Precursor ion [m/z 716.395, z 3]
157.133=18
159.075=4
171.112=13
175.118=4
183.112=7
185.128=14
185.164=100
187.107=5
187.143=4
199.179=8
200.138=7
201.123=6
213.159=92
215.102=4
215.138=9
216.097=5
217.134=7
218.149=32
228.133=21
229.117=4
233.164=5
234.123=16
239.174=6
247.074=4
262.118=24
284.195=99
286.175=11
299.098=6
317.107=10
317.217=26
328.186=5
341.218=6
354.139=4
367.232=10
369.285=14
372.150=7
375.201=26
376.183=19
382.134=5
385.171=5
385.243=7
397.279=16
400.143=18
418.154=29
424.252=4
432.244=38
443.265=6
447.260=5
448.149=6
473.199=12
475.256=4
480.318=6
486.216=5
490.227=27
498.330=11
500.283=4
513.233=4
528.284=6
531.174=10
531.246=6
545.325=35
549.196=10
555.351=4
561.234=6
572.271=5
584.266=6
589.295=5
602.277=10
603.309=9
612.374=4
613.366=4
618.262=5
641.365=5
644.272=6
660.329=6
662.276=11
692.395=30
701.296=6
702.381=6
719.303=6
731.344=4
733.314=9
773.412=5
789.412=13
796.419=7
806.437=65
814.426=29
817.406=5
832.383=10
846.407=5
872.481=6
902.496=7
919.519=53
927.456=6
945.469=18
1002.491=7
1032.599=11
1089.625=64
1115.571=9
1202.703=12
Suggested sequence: VIAITGGSDMIGILNFLDVAK
How sure: 99%
Modifications: none | Chemical formula: C97H163N23O29S | Theoretical neutral mass: 2146.1708 Da | Matched intensity: 75% | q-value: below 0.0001 | Taxon: Nitrospira moscoviensis | Neutral mass: 2146.163 Da | Stretches of unproven order: V1-I2, S8-D9, A20-K21
Matched peaks: 157.133 internal IA-CO | 159.075 internal TG | 171.112 internal IG | 185.128 internal IA | 185.164 a2+ | 187.107 internal DV-CO | 187.143 internal IT-CO | 200.138 y2-H2O+ | 201.123 y2-NH3+ | 213.159 b2+ | 215.102 internal DV | 215.138 internal IT | 216.097 internal TGG | 218.149 y2+ | 228.133 internal LN | 229.117 internal LD | 234.123 internal NF-CO | 247.074 internal DM | 262.118 internal NF | 284.195 b3+ | 286.175 internal AIT | 317.107 internal GGSD | 317.217 y3+ | 328.186 internal LDV | 341.218 internal ILN | 369.285 a4+ | 375.201 internal LNF | 376.183 internal FLD | 397.279 b4+ | 432.244 y4+ | 475.256 internal FLDV | 480.318 b5-H2O+ | 490.227 internal NFLD | 498.330 b5+ | 545.325 y5+ | 555.351 b6+ | 612.374 b7+ | 692.395 y6+ | 789.412 y7-NH3+ | 796.419 b9-H2O+ | 806.437 y7+ | 814.426 b9+ | 902.496 y8-NH3+ | 919.519 y8+ | 927.456 b10-H2O+ | 945.469 b10+ | 1032.599 y9+ | 1089.625 y10+ | 1115.571 b12+ | 1202.703 y11+

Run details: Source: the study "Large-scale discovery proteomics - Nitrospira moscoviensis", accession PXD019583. The sample was prepared from Nitrospira moscoviensis. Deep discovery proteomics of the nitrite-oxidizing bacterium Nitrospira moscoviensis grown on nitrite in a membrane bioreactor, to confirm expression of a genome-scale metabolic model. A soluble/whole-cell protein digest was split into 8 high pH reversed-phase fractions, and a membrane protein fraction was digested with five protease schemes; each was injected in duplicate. Experimental condition: run type: fraction series; strain: M-1; genome: NZ_CP011801.1; material: cells; medium: NOB mineral salts medium with nitrite; setting: membrane bioreactor, steady state; extract: soluble protein fraction, high pH reversed-phase fractionated; fraction: high pH fraction 8. The digesting enzyme was trypsin. Acquisition was done on Q Exactive.